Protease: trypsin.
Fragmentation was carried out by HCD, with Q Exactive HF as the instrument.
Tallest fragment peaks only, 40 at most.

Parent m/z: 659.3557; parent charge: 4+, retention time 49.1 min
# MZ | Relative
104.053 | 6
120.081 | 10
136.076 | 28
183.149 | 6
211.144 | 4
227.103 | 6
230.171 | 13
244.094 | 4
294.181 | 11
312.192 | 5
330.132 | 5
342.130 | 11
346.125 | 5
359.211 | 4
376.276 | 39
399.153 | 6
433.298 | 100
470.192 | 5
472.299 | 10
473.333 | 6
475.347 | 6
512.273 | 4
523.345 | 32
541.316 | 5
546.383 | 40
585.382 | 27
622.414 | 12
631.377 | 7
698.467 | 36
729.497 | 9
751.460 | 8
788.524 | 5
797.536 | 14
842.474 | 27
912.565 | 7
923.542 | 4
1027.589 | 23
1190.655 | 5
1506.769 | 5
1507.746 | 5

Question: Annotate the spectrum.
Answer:
m/z 376.276: y1 +K(+229.16)
m/z 433.298: y2 +G
m/z 546.383: y3 +L
m/z 359.211: b1 +(+229.16)-E
m/z 472.299: b2 +I
m/z 585.382: b3 +I
m/z 698.467: b4 +L
m/z 797.536: b5 +V
m/z 912.565: b6 +D
m/z 1027.589: b7 +D
m/z 1190.655: b8 +Y
m/z 1506.769: b11 +SND
m/z 227.103: internal PE
m/z 244.094: internal DGA
m/z 330.132: internal VDD
m/z 342.130: internal DPE
m/z 399.153: internal PEDG
m/z 470.192: internal PEDGA
m/z 136.076: immonium Y
m/z 230.171: cleaved tag

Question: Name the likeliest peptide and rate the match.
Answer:
1) (+229.16)-EIILVDDYSNDPEDGALLGK(+229.16) (confidence 99%)

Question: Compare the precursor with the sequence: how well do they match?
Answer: From the calculated m/z, 659.3533, an error of +3.6 ppm follows.